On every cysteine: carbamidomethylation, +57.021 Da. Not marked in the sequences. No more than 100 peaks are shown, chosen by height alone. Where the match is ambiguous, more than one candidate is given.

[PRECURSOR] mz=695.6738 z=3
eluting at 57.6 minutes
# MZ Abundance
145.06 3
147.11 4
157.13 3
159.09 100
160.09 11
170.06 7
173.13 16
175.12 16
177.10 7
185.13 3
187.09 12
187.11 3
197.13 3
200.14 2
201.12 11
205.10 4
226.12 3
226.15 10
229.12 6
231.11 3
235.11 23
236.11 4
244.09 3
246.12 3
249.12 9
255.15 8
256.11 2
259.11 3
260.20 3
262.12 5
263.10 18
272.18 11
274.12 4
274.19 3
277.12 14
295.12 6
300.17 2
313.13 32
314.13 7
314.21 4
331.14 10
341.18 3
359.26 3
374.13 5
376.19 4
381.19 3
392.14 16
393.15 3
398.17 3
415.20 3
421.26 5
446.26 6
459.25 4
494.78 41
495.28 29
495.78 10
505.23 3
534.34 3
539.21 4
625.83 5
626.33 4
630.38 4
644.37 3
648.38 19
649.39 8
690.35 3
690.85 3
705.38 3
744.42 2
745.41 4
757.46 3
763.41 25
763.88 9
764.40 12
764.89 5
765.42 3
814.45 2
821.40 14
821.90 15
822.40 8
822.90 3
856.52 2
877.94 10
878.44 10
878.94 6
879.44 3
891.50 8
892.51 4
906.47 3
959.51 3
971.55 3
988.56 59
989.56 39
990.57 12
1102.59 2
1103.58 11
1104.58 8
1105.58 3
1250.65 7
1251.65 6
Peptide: GSWLDFEFDPKDNLFVR
ID confidence: very high, 99%
Modified residues: none | Calculated mass: 2084.0003 Da | Matched intensity: 81% | Bonds covered: 15 of 16 | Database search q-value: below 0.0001 | Protein match: DNA-directed RNA polymerase subunit beta (rpoB, B6ENR3) | Residues: 181-197 | Species: Aliivibrio salmonicida | Measured neutral mass: 2084.000 Da
Peak annotations:
y1 175.12
y2 274.19
y3 421.26
y4 534.34
y5 648.38
y6 763.41
y7 891.50
y7++ 446.26
y8 988.56
y8++ 494.78
y9 1103.58
y10 1250.65
y10++ 625.83
y11++ 690.35
y12++ 763.88
y13++ 821.40
y14++ 877.94
b2 145.06
b3 331.14
b3-H2O 313.13
internal LD-CO 201.12
internal PK 226.15
internal LD 229.12
internal DF-CO 235.11
internal SW-CO 246.12
internal FE-CO 249.12
internal SW-H2O 256.11
internal FE-H2O 259.11
internal DF 263.10
internal WL-CO 272.18
internal SW 274.12
internal FE 277.12
internal WL 300.17
internal DPK 341.18
internal DFE-H2O 374.13
internal LDF 376.19
internal DFE 392.14
internal WLD 415.20
internal LDFE 505.23
internal DFEF 539.21
imm(W) 159.09
imm(W) 13C 160.09
internal DF-CO 13C 236.11
b3-H2O 13C 314.13
internal DFE 13C 393.15
y8++ 13C 495.28
y8++ 13C2 495.78
y10++ 13C 626.33
y5 13C 649.39
y11++ 13C 690.85
y13++ 13C 821.90
y13++ 13C2 822.40
y13++ 13C3 822.90
y14++ 13C 878.44
y14++ 13C2 878.94
y14++ 13C3 879.44
y7 13C 892.51
y8 13C 989.56
y8 13C2 990.57
y9 13C 1104.58
y9 13C2 1105.58
y10 13C 1251.65

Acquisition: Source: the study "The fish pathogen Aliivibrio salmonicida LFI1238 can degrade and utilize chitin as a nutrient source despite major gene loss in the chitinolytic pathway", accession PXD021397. The analysed material came from Aliivibrio salmonicida LFI1238. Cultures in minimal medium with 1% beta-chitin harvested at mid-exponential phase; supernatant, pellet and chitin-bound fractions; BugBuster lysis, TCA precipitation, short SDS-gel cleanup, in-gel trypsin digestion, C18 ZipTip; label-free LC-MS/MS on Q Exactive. Sample conditions: strain: LFI1238; medium: minimal medium with 1% beta-chitin as sole carbon source; time: mid-exponential phase. Protein digestion was performed with trypsin. The fragmentation method was HCD, and the measurements were made on Q Exactive.